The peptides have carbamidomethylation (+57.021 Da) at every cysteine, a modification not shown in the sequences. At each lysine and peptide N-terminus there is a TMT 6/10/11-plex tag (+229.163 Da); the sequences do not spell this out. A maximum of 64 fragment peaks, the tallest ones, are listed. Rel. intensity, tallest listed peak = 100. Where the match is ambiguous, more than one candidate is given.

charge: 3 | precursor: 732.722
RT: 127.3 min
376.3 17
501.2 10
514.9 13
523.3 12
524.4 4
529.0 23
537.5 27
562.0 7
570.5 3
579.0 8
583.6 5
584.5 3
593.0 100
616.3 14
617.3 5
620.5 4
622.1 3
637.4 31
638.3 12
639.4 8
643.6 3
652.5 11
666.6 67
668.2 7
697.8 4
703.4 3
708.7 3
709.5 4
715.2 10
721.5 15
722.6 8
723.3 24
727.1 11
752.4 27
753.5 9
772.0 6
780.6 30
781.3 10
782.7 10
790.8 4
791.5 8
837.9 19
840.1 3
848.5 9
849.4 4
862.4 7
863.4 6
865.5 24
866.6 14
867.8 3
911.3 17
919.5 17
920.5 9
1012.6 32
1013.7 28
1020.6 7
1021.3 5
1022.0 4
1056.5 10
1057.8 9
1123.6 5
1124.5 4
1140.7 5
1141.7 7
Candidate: VGDDVFGHQFLDNFK (very strong, 99%)
Calculated mass: 2195.1417 Da; Intensity explained: 66%; Cleavages seen: 11 of 14; Species: Paratrimastix pyriformis; Observed mass: 2195.144 Da
Fragment ions: 593.0 is b9^2, 666.6 is b10^2, 1012.6 is y6, 637.4 is y3, 780.6 is b12^2, 752.4 is y4, 865.5 is y5, 723.3 is b11^2, 529.0 is b8^2, 911.3 is b14^2, 919.5 is b7, 376.3 is y1, 866.6 is y5+i, 616.3 is b4, 638.3 is y3+i, 523.3 is y2, 727.1 is prec-H2O^3, 1056.5 is b8, 501.2 is b3, 753.5 is y4+i, 920.5 is b7+i, 848.5 is y12^2 or y5-NH3, 862.4 is b6, 1123.6 is y7-NH3, 1140.7 is y7, 617.3 is b4+i, 1124.5 is y7-NH3+i, 524.4 is y2+i

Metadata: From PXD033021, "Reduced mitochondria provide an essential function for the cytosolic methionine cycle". Organism(s): Paratrimastix pyriformis. Sample details: material: cells; tmt channels: differential centrifugation subcellular fractions (LOPIT). Digest: trypsin. MS2 spectra: CID, acquired on Orbitrap Fusion. Fragment tolerance: 0.5 m/z.